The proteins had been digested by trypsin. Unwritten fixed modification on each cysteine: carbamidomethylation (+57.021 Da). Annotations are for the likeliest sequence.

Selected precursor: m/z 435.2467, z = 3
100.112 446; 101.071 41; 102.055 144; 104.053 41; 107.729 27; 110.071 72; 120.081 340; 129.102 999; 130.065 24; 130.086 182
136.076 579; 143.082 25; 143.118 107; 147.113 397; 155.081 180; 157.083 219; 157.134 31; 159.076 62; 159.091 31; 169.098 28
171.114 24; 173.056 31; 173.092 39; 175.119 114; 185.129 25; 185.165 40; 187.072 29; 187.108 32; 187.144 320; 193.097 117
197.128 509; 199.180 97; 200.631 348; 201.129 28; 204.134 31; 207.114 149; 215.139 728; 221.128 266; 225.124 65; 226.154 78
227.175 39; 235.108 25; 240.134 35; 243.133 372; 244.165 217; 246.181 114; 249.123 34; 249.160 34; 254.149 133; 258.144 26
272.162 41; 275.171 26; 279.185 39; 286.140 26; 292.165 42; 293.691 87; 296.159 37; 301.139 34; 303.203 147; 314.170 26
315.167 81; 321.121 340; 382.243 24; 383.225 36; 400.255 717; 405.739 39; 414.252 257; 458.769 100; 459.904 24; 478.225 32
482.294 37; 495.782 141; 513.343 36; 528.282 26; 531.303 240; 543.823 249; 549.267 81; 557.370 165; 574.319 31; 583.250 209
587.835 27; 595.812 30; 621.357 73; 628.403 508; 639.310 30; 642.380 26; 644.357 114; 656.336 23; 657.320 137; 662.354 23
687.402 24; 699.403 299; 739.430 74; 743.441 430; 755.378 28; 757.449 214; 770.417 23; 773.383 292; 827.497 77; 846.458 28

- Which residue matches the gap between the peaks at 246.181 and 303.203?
  Subtraction gives 57.022, which matches the residue mass of glycine (G) (57.021).

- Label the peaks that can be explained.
  147.113 [y1+ +K]; 246.181 [y2+ +V]; 303.203 [y3+ +G]; 400.255 [y4+ +P]; 200.631 [y4++]; 513.343 [y5+ +I]; 642.380 [y6+ +Q[+0.9840]]; 699.403 [y7+ +G]; 827.497 [y8+ +K]; 414.252 [y8++]; 495.782 [y9++ +Y]; 531.303 [y10++ +A]; 243.133 [b2+ +EL]; 314.170 [b3+ +A]; 662.354 [b6+ +YKG]; 129.102 [y1-H2O+]; 130.086 [y1-NH3+]; 382.243 [y4-H2O+]; 383.225 [y4-NH3+]; 405.739 [y8-NH3++]; 225.124 [b2-H2O+]; 296.159 [b3-H2O+]; 773.383 [b7-H2O+]; 102.055 [a1+]; 215.139 [a2+]; 254.149 [int(PGV)]; 315.167 [int(KGQ[+0.9840])]; 136.076 [Imm-Y]

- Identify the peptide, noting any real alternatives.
    ELAYKGQ[+0.9840]IPGVK (near certain, 99%)

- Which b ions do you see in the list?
  b2, b3 and b6.

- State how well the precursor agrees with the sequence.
  A theoretical m/z of 435.2467 puts the error at -0.1 ppm.

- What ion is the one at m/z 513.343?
  The identity of the m/z 513.343 peak is y5+: the last 5 residues (IPGVK), charge 1+.

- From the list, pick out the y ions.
  y1, y2, y3, y4, y5, y6, y7, y8, y9 and y10.